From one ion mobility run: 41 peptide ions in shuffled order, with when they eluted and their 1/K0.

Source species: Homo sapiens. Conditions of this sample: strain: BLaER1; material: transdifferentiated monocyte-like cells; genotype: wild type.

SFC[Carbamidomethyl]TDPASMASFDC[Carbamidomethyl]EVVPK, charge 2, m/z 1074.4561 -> 1/K0 1.171, RT 73.3 min
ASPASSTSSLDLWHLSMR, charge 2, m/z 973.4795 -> 1/K0 1.227, RT 71.8 min
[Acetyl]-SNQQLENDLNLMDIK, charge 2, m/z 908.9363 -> 1/K0 1.096, RT 80.3 min
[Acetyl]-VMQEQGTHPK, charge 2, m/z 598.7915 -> 1/K0 0.907, RT 10.4 min
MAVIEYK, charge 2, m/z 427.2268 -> 1/K0 0.793, RT 27.0 min
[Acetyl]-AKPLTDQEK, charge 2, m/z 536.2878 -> 1/K0 0.875, RT 10.6 min
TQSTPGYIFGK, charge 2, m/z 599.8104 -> 1/K0 0.907, RT 39.3 min
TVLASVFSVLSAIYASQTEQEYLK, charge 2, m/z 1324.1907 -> 1/K0 1.538, RT 95.3 min
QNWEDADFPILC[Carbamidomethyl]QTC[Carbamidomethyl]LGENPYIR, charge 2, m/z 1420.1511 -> 1/K0 1.367, RT 87.1 min
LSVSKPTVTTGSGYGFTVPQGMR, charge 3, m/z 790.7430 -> 1/K0 0.931, RT 62.8 min
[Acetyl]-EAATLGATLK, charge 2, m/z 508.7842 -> 1/K0 0.851, RT 45.8 min
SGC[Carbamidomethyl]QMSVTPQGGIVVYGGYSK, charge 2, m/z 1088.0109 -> 1/K0 1.174, RT 60.9 min
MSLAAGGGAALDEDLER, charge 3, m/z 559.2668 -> 1/K0 0.781, RT 54.8 min
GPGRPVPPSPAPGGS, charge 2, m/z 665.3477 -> 1/K0 0.899, RT 19.4 min
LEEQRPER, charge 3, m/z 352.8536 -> 1/K0 0.688, RT 5.4 min
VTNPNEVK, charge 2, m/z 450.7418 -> 1/K0 0.796, RT 7.5 min
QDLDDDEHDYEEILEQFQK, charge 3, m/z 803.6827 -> 1/K0 0.908, RT 83.3 min
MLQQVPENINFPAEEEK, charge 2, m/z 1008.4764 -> 1/K0 1.135, RT 64.8 min
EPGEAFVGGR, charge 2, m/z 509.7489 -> 1/K0 0.834, RT 22.4 min
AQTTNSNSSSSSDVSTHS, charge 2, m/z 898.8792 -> 1/K0 1.074, RT 6.2 min
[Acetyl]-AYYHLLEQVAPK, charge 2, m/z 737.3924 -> 1/K0 1.020, RT 66.8 min
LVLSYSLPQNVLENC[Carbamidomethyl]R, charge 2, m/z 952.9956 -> 1/K0 1.127, RT 77.7 min
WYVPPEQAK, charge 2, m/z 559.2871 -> 1/K0 0.859, RT 34.2 min
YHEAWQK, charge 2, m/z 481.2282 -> 1/K0 0.782, RT 7.8 min
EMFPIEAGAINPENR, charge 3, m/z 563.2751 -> 1/K0 0.882, RT 68.9 min
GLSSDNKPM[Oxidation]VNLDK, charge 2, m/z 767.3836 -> 1/K0 1.010, RT 20.0 min
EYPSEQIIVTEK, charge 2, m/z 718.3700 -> 1/K0 0.979, RT 43.7 min
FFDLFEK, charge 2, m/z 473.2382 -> 1/K0 0.803, RT 73.9 min
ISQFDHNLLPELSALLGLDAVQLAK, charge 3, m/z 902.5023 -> 1/K0 0.988, RT 95.1 min
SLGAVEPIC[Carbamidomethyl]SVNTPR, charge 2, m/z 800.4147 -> 1/K0 0.969, RT 49.0 min
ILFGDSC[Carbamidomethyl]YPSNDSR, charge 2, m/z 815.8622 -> 1/K0 1.033, RT 48.7 min
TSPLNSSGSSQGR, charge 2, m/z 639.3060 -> 1/K0 0.902, RT 7.5 min
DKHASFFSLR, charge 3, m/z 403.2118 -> 1/K0 0.740, RT 33.6 min
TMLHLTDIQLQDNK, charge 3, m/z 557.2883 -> 1/K0 0.804, RT 56.5 min
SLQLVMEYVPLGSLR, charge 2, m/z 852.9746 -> 1/K0 1.070, RT 87.3 min
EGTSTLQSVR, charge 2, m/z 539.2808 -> 1/K0 0.854, RT 12.9 min
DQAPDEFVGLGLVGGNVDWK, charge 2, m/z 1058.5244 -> 1/K0 1.178, RT 87.0 min
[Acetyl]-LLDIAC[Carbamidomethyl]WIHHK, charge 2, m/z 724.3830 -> 1/K0 1.028, RT 83.7 min
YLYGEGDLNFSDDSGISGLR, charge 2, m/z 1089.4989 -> 1/K0 1.196, RT 76.8 min
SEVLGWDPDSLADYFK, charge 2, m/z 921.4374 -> 1/K0 1.104, RT 89.7 min
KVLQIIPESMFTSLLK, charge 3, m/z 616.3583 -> 1/K0 0.886, RT 87.0 min